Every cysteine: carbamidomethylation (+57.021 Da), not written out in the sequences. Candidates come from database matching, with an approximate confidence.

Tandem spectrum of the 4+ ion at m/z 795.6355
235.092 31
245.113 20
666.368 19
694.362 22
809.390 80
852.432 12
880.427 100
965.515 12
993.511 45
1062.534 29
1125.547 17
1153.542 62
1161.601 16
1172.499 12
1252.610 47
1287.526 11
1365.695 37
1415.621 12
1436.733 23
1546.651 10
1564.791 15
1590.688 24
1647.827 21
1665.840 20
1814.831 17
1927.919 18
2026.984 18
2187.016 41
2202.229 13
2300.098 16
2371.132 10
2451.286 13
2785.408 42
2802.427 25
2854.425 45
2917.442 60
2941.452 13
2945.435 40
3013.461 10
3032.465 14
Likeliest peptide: AERSLHDALCVLAQTVKDSRTVYGGGCSE (confidence 0.99)
Chemical formula: C131H215N41O47S2; Calculated mass: 3178.5135 Da; Precursor mass error: -0.2 ppm; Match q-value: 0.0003; Protein: T-complex protein 1 subunit beta (CCT2, P78371); Observed mass: 3178.513 Da
Fragment annotation:
  235.092 y2
  1172.499 y11
  1287.526 y12
  1415.621 y13
  1814.831 y17
  1927.919 y18
  2026.984 y19
  2187.016 y20
  2300.098 y21
  2371.132 y22
  694.362 b6
  809.390 b7
  880.427 b8
  993.511 b9
  1153.542 b10
  1252.610 b11
  1365.695 b12
  1436.733 b13
  1564.791 b14
  1665.840 b15
  2451.286 b22
  2785.408 b26
  2945.435 b27
  3032.465 b28
  1647.827 b15-H2O
  666.368 a6
  852.432 a8
  965.515 a9
  1125.547 a10
  2917.442 a27

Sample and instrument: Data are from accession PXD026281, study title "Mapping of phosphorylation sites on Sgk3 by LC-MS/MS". Material from Homo sapiens was analysed. Recorded for this sample: strain: HEK 293T cells (expression host); material: purified recombinant Sgk3 protein; extract: GluC digest. enzyme=Glu-C. The spectra were recorded on Q Exactive. Where isotope peaks gave a fragment's charge, it was converted to its singly charged m/z.